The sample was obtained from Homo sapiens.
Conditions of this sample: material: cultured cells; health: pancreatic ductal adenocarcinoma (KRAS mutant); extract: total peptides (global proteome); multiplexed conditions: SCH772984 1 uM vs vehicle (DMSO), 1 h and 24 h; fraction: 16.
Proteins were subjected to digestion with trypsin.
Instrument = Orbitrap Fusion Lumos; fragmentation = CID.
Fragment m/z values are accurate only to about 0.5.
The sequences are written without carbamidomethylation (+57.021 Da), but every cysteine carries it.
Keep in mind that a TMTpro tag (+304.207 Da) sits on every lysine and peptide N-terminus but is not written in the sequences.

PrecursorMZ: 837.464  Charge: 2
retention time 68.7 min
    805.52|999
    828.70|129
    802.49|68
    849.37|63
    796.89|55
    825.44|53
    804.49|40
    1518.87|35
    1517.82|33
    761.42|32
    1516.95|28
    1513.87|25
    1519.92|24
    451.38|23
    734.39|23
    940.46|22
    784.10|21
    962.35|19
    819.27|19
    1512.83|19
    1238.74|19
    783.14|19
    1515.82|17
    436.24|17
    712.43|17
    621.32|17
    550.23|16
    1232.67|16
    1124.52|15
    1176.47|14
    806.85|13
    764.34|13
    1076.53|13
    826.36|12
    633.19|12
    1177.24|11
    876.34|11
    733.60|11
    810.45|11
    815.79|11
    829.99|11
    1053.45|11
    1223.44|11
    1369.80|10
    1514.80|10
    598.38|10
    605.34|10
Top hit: MNALDLNM[Oxidation]K (confidence 0.99)
Chemical formula: C59[13C]14H126N14[15N]4O21S2
Theoretical neutral mass: 1672.9137 Da
Matched intensity: 16%
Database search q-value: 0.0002
Protein's organism: Homo sapiens
Observed mass: 1672.913 Da
Order not fixed by the main ion series: M1-L4, L6-M8
Ion assignments: 451.38 is y1, 734.39 is b4, 825.44 is y4, 826.36 is y4 13C, 828.70 is precursor-H2O^2+, 849.37 is b5, 940.46 is y5